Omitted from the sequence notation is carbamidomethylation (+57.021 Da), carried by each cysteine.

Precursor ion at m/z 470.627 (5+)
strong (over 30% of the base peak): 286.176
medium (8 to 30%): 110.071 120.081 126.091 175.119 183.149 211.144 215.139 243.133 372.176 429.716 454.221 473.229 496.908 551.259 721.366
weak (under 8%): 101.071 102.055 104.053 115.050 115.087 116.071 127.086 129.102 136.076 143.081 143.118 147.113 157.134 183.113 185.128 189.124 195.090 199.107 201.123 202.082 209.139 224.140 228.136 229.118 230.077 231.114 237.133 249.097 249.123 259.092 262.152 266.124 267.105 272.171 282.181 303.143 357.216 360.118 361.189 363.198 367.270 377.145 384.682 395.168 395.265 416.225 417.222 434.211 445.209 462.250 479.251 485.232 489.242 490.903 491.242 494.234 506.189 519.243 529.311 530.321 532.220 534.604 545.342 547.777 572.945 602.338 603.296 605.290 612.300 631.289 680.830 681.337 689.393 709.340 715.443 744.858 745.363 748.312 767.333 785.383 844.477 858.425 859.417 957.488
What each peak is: 175.119 y1 | 262.152 y2 | 363.198 y3 | 494.234 y4 | 551.259 y5 | 721.366 y6 | 361.189 y6++ | 858.425 y7 | 429.716 y7++ | 957.488 y8 | 479.251 y8++ | 547.777 y9++ | 612.300 y10++ | 680.830 y11++ | 454.221 y11+++ | 709.340 y12++ | 473.229 y12+++ | 744.858 y13++ | 496.908 y13+++ | 534.604 y14+++ | 572.945 y15+++ | 243.133 b2 | 372.176 b3 | 519.243 b4 | 748.312 b6 | 603.296 y10-H2O++ | 215.139 a2 | 157.134 internal-LA-CO | 185.128 internal-LA | 201.123 internal-DL-CO | 202.082 internal-ND-CO | 209.139 internal-HV-CO | 228.136 internal-K[Acetyl]G | 229.118 internal-DL | 230.077 internal-ND | 237.133 internal-HV | 259.092 internal-EE | 266.124 internal-AGH | 377.145 internal-FND | 395.168 internal-AGHE | 506.189 internal-EFND | 102.055 Imm-E | 104.053 Imm-M | 110.071 Imm-H | 120.081 Imm-F | 126.091 Imm-K(ac)-NH3 | 143.118 Imm-K(ac) | 681.337 y11++ M+1 | 745.363 y13++ M+1
Peptide matches:
1) IEEFNDLAGHEHVHK[Acetyl]GMTSR (prob. 99%)
Modifications: acetylation on K15
Elemental formula: C100H153N31O33S
Matched intensity: 56%
Bond coverage: 18 of 19
Protein: Adenylosuccinate lyase (purB, Q8CK34)
Location: 89-108

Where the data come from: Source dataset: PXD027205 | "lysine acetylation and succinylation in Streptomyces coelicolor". The sample originates from Streptomyces coelicolor. Protein digestion was performed with trypsin. Spectra were recorded on Q Exactive HF-X using HCD fragmentation.